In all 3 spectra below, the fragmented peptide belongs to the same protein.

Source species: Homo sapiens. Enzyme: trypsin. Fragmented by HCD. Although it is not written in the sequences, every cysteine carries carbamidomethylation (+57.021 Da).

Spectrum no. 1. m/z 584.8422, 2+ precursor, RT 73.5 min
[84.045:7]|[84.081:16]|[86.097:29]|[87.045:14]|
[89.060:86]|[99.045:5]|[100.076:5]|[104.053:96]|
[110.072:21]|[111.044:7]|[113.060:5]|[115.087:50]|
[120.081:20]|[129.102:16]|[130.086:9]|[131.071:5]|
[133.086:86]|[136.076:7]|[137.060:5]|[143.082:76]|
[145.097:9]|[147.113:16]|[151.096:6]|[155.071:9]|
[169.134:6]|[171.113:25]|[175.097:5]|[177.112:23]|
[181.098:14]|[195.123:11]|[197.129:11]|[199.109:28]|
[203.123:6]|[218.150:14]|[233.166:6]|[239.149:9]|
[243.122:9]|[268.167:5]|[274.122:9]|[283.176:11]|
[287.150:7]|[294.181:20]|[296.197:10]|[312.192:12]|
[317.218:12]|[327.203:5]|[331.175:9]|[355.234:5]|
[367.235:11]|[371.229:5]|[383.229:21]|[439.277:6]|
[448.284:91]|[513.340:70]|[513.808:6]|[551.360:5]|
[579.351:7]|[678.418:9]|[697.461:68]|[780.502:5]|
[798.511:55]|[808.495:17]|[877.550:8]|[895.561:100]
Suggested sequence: [Carbamyl]-VMPTLAPVVAK
Reliability: near certain, 99%
Identified fragments: K-NH3 immonium (84.081) | L/I immonium (86.097) | M immonium (104.053) | a1 (115.087) | y1-H2O (129.102) | y1-NH3 (130.086) | b1 (143.082) | y1 (147.113) | internal PV-CO (169.134) | internal VA (171.113) | internal PT-H2O (181.098) | internal PV (197.129) | internal PT (199.109) | y2 (218.150) | internal APV (268.167) | b2 (274.122) | internal PTL-H2O (294.181) | internal PVV (296.197) | internal PTL (312.192) | y3 (317.218) | internal APVV (367.235) | internal PTLA (383.229) | y9-H2O(2+) (439.277) | y9(2+) (448.284) | y5 (513.340) | y10(2+) (513.808) | internal PTLAPV (579.351) | y7 (697.461) | y8-H2O (780.502) | y8 (798.511) | y9-H2O (877.550) | y9 (895.561)

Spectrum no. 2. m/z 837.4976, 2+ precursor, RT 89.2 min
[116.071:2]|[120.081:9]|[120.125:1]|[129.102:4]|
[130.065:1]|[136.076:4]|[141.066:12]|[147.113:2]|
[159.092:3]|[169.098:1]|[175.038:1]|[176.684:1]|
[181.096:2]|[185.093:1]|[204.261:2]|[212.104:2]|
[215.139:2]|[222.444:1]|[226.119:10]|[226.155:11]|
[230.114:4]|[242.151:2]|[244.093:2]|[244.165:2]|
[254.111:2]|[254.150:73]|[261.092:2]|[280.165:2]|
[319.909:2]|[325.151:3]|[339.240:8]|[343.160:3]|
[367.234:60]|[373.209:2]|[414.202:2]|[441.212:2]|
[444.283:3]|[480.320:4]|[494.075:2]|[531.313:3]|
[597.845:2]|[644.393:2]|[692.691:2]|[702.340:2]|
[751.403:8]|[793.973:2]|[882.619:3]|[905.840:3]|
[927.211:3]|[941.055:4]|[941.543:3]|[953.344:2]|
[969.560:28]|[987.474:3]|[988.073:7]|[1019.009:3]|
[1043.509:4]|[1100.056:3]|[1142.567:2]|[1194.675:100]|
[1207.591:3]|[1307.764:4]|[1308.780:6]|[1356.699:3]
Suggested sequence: [Carbamyl]-PLLLPQPEVLSPTVK
Reliability: near certain, 99%
Identified fragments: y1-H2O (129.102) | b1 (141.066) | y1 (147.113) | internal SP (185.093) | internal PQ (226.119) | a2 (226.155) | b2 (254.150) | a3 (339.240) | b3 (367.234) | y4 (444.283) | b4 (480.320) | y5 (531.313) | y11(2+) (597.845) | y6 (644.393) | y9 (969.560) | y11 (1194.675) | y12 (1307.764)

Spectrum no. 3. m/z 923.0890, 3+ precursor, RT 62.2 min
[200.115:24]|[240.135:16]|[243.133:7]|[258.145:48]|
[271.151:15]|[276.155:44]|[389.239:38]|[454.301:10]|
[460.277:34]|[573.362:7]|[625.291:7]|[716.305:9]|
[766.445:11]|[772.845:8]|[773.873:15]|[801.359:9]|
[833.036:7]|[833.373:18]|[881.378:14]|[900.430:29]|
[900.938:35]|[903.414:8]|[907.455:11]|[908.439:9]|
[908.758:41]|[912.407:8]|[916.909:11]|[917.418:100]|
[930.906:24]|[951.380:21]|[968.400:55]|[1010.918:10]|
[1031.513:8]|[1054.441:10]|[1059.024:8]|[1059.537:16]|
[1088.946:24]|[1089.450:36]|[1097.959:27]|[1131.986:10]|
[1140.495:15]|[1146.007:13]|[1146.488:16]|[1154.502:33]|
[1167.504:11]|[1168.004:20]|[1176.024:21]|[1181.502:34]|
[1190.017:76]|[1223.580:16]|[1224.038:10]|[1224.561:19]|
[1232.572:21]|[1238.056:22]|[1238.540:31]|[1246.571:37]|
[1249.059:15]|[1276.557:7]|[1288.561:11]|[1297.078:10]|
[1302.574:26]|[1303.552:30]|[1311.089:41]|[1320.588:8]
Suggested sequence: [Carbamyl]-RAPPCNNDFCRLGCVCSSLALEK
Reliability: near certain, 99%
Identified fragments: b1 (200.115) | internal LE (243.133) | y2-H2O (258.145) | b2 (271.151) | y2 (276.155) | y3 (389.239) | y4 (460.277) | y5 (573.362) | b5 (625.291) | b11(2+) (716.305) | b12(2+) (772.845) | b13(2+) (801.359) | b14(2+) (881.378) | y15(2+) (900.430) | y15(2+) iso1 (900.938) | y8 (907.455) | parent-NH3(3+) (917.418) | b15(2+) (930.906) | b8-NH3 (951.380) | b8 (968.400) | b16(2+) (1010.918) | b17(2+) (1054.441) | b18-H2O(2+) (1088.946) | b18-NH3(2+) (1089.450) | b18(2+) (1097.959) | b19(2+) (1154.502) | b20-NH3(2+) (1181.502) | b20(2+) (1190.017) | y11 (1223.580) | b21-NH3(2+) (1238.056) | b21(2+) (1246.571) | y21(2+) (1249.059) | b22-NH3(2+) (1302.574) | b22(2+) (1311.089)

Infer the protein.
MAX gene-associated protein (MGA, Q8IWI9).